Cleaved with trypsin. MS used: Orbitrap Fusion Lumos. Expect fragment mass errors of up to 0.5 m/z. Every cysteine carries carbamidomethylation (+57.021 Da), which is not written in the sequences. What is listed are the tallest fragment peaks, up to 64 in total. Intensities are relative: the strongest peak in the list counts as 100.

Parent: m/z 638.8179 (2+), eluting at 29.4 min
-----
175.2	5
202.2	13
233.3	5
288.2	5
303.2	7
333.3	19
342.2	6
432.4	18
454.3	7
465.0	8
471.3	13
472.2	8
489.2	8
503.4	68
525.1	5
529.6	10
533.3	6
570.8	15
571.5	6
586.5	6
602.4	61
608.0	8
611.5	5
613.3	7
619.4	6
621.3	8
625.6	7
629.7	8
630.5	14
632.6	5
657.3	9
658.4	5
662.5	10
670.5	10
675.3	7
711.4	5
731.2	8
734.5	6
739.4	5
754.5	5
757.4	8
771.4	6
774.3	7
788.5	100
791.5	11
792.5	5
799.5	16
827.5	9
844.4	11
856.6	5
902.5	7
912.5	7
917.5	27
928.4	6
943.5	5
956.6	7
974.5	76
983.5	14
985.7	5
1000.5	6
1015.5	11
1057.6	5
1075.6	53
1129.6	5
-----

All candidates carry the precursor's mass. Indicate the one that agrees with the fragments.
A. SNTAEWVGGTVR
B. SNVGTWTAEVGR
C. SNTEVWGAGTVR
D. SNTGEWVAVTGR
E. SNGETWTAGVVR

Option D, SNTGEWVAVTGR. b and y ions matched to peaks: 11 for A, 5 for B, 9 for C, 14 for D and 7 for E.

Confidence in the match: confident
Marked peaks: y1 (175.2) | b2 (202.2) | b3 (303.2) | y3 (333.3) | b4-H2O (342.2) | y4 (432.4) | b5-H2O (471.3) | b5 (489.2) | y5 (503.4) | y10-H2O++ (529.6) | y6 (602.4) | p-H2O++ (629.7) | b6-H2O (657.3) | b6 (675.3) | b7-NH3 (757.4) | y7-NH3 (771.4) | b7 (774.3) | y7 (788.5) | b8-H2O (827.5) | y8 (917.5) | y9-H2O (956.6) | y9 (974.5) | y10-H2O (1057.6) | y10 (1075.6)